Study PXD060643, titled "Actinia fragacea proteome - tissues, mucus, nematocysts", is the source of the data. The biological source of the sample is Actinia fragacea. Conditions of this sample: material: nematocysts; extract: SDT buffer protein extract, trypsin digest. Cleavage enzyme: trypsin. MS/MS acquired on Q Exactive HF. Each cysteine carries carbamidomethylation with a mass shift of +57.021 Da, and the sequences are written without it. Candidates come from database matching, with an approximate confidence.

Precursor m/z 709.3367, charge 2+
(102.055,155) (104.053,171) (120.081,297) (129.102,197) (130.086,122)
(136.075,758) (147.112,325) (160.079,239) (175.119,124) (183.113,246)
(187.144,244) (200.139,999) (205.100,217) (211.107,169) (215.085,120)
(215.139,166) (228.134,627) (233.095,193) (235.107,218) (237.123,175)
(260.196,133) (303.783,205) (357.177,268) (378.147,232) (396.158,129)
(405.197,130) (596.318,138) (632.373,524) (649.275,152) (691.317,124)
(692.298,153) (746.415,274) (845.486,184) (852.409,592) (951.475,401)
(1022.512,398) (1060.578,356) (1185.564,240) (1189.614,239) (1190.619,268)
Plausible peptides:
1. MTYAVSNFVEEK 99%
Modifications: none
Precursor mass error: -0.5 ppm
Matched intensity: 41%
Backbone bonds with an ion: 6 of 11
Protein match: LOW QUALITY PROTEIN: dynein beta chain, ciliary-like (LOC116291215, A0A6P8HER0)
Protein positions: 3832-3843
Precursor neutral mass: 1416.659 Da
Residues whose order the peaks leave open: M1-T2, S6-V9
Labelled peaks: 147.112 (y1); 405.197 (y3); 852.409 (y7); 951.475 (y8); 1022.512 (y9); 233.095 (b2); 396.158 (b3); 129.102 (y1-18); 130.086 (y1-17); 215.085 (b2-18); 378.147 (b3-18); 205.100 (a2); 102.055 (E immonium); 104.053 (M immonium); 120.081 (F immonium); 136.075 (Y immonium)
Likely co-fragmented peptide: NLESQVNPQFLK/2 at m/z 708.88, with 228.134 (b2); 260.196 (y2); 357.177 (b3); 632.373 (y5); 746.415 (y6); 845.486 (y7); 1060.578 (y9); 1189.614 (y10)